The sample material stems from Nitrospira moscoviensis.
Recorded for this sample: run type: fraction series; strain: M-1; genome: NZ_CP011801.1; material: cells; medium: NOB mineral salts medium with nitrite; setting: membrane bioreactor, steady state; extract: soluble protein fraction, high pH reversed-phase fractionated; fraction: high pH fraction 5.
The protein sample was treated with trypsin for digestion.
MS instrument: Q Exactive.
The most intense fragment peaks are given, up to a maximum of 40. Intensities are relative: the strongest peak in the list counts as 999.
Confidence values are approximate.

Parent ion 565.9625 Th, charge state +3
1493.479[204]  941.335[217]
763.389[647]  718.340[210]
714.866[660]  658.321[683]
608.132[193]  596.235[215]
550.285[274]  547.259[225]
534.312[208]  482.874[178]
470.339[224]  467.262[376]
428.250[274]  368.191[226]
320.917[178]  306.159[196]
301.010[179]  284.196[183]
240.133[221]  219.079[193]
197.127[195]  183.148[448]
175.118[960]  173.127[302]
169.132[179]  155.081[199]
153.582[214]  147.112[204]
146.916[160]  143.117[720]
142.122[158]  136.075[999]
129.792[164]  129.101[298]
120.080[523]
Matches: {"GIPLTDEDRGPWLAR": "probable, 90%"}
PTMs: none; Chemical formula: C75H118N22O23; Monoisotopic mass: 1694.8740 Da; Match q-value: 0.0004; Protein: Gluconokinase (gntK, A0A0K2GHR6); Observed mass: 1694.866 Da
Labelled peaks: 143.117 a2 | 175.118 y1 | 428.250 y7(2+) | 550.285 y9(2+) | 658.321 y11(2+) | 714.866 y12(2+) | 763.389 y13(2+)